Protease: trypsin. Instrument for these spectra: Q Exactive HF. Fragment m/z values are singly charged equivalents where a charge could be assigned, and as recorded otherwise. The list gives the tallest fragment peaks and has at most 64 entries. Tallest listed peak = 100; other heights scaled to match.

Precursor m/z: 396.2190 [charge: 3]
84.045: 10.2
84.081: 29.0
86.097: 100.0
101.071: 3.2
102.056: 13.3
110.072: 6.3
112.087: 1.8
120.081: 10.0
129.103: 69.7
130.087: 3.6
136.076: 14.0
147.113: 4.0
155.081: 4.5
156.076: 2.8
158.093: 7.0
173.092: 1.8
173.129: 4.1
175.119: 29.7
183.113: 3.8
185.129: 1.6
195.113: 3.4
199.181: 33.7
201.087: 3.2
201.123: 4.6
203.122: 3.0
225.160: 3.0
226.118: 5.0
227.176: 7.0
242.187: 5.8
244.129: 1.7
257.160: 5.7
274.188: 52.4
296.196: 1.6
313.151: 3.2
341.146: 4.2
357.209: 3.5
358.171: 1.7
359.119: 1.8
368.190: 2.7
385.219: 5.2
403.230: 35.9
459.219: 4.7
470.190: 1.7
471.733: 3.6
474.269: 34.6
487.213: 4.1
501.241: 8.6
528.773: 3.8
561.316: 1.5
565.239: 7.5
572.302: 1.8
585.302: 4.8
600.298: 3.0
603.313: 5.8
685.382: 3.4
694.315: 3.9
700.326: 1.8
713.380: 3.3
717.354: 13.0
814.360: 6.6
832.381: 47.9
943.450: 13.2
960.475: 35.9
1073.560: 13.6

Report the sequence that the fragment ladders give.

Precursor m/z = 396.2190, charge = 3+, neutral mass = 1185.635 Da.

y ions in order from the C-terminus, measured from water plus a proton (19.018):
y1 175.119: +156.101 = R
y2 274.188: +99.069 = V
y3 403.230: +129.042 = E
y4 474.269: +71.039 = A
y5 603.313: +129.044 = E
y6 717.354: +114.041 = N
y7 832.381: +115.027 = D
y8 960.475: +128.094 = K
y9 1073.560: +113.085 = L/I
Intact peptide (MH+) less the final y ion: 113.08 = L/I

The b series is read from the N-terminus and starts from a proton (1.007):
b2 227.176: +226.169 = tentatively L/I + L/I
b 713.380: +486.204 = residues left unassigned

The match is LLKDNEAEVR (calculated mass 1185.635 Da). The mass differences alone cannot distinguish L from I.

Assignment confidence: 99%
Assigned peaks: immonium E-H2O 84.045, immonium K-NH3 84.081, immonium L/I 86.097, immonium E 102.056, immonium R-NH3 112.087, y1-NH3 158.093, int EA-CO 173.092, y1 175.119, a2 199.181, int EA 201.087, b2 227.176, int LK 242.187, int KD 244.129, y2-NH3 257.160, y2 274.188, int KDN 358.171, int DNE 359.119, y3-H2O 385.219, y3 403.230, y8-H2O 2+ 471.733, y4 474.269, int KDNE 487.213, y9-NH3 2+ 528.773, y5-H2O 585.302, y5 603.313, y6-NH3 700.326, b6 713.380, y6 717.354, y7 832.381, y8-NH3 943.450, y8 960.475, y9 1073.560